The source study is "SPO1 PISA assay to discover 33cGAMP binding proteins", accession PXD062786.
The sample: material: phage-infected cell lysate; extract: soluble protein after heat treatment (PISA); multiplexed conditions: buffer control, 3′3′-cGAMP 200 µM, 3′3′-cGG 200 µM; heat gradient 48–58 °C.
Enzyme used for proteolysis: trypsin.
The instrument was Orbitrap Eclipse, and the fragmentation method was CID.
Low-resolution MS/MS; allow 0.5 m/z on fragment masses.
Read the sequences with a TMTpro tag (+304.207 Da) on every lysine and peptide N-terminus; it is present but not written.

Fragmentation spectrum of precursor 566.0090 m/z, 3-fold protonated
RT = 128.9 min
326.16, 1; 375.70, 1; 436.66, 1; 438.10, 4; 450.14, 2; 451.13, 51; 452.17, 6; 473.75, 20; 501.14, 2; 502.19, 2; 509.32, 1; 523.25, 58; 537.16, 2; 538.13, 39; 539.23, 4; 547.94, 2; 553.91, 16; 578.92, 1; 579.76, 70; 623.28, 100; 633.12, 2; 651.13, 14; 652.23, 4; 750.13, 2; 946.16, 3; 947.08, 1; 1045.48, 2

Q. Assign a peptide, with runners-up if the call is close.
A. QAELEAVISK
Chance of being right: 99%

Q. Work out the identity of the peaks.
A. 438.10: b5++, 451.13: y1, 452.17: y1 M+1, 473.75: b6++, 523.25: b7++, 538.13: y2, 539.23: y2 M+1, 579.76: b8++, 623.28: b9++, 633.12: b3, 651.13: y3, 652.23: y3 M+1, 946.16: b6, 947.08: b6 M+1

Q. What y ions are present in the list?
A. y1, y2 and y3.

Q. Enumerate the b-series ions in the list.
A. b3, b5, b6, b7, b8 and b9.